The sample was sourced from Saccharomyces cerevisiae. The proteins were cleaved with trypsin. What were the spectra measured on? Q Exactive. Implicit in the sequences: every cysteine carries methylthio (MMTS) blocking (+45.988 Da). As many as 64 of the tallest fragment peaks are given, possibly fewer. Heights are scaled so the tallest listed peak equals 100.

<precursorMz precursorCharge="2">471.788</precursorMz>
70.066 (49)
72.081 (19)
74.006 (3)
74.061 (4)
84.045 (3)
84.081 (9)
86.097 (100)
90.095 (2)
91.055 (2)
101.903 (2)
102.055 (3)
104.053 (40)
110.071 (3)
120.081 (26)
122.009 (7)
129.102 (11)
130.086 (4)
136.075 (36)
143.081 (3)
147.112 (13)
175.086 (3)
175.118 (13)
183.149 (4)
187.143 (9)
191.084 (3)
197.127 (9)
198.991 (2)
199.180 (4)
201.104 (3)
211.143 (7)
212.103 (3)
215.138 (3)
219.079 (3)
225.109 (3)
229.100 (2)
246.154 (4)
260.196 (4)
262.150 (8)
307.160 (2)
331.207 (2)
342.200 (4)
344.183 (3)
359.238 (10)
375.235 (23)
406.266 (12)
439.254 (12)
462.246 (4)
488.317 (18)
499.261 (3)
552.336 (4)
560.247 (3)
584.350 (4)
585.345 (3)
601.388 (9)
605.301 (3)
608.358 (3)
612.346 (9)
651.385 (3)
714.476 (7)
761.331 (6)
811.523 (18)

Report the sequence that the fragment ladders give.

The precursor, m/z 471.788 with charge state 2+, has neutral mass 941.561 Da.

y ions read from the C-terminal end; the starting point is water plus a proton (19.018):
y1 147.112: +128.094 = K
y2 260.196: +113.084 = L/I
y ion 601.388: +341.192 = a stretch that the mass alone does not identify
y ion 714.476: +113.088 = L/I
y ion 811.523: +97.047 = P
Final y -> MH+: 131.05 = M

Putting the steps together: MPL<gap 341.192>LK. This is not a full sequence. Each L may be isoleucine.

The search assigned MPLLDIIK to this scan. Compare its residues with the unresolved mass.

341.192 = LDI (calculated 341.195)
Its calculated mass is 941.562 Da, and the precursor gives 941.561.

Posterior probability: 99%
Peak assignments:
86.097 → Imm-L/I
70.066 → Imm-P
104.053 → Imm-M
811.523 → y7
147.112 → y1
439.254 → int(PLLD)
406.266 → y7^2
129.102 → y1-H2O
84.081 → Imm-K-NH3
601.388 → y5
211.143 → int(PL)
714.476 → y6
552.336 → int(PLLDI)
183.149 → int(PL-CO)
342.200 → int(LLD)
130.086 → y1-NH3
260.196 → y2
201.104 → a2
229.100 → b2